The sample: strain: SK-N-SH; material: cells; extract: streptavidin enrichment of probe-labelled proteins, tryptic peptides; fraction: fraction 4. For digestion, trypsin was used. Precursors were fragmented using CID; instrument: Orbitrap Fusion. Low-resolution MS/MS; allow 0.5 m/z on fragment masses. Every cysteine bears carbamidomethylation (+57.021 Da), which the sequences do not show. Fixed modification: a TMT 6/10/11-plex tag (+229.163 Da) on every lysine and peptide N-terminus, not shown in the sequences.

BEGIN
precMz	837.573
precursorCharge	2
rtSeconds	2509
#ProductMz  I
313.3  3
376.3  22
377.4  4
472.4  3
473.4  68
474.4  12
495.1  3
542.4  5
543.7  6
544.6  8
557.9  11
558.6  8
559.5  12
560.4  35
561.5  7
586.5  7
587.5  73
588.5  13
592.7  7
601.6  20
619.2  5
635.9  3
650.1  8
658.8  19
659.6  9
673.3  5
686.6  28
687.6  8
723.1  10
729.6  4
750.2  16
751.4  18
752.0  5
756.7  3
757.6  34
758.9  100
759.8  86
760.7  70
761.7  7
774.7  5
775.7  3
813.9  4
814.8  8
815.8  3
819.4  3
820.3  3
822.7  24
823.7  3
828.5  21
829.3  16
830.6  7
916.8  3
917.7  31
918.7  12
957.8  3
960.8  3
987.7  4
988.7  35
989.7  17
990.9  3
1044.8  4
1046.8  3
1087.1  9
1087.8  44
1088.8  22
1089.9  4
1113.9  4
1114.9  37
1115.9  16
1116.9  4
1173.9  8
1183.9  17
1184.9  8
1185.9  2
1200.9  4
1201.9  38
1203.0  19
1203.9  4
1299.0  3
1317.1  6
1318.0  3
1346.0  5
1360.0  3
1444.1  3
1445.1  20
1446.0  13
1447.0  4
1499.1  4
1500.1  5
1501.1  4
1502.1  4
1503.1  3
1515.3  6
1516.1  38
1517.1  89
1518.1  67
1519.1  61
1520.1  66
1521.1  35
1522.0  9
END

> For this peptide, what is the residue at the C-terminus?
Lysine, K.

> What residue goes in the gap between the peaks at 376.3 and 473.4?
Measured gap 97.1 versus residue mass 97.1: a match to proline (P).

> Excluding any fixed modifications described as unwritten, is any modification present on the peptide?
No, none to report.

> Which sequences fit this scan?
KVAKSPK
Conf.: 0.98

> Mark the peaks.
m/z 376.3: y1+ +K
m/z 473.4: y2+ +P
m/z 560.4: y3+ +S
m/z 917.7: y4+ +K
m/z 988.7: y5+ +A
m/z 1087.8: y6+ +V
m/z 544.6: y6++
m/z 587.5: b1+ +K
m/z 686.6: b2+ +V
m/z 757.6: b3+ +A
m/z 1114.9: b4+ +K
m/z 557.9: b4++
m/z 1201.9: b5+ +S
m/z 601.6: b5++
m/z 1299.0: b6+ +P
m/z 542.4: y3-H2O+
m/z 1183.9: b5-H2O+
m/z 559.5: a1+
m/z 729.6: a3+
m/z 828.5: precursor-H2O++
m/z 377.4: y1+ 13C
m/z 474.4: y2+ 13C
m/z 561.5: y3+ 13C
m/z 588.5: b1+ 13C
m/z 687.6: b2+ 13C
m/z 918.7: y4+ 13C
m/z 989.7: y5+ 13C
m/z 1088.8: y6+ 13C
m/z 1115.9: b4+ 13C
m/z 1203.0: b5+ 13C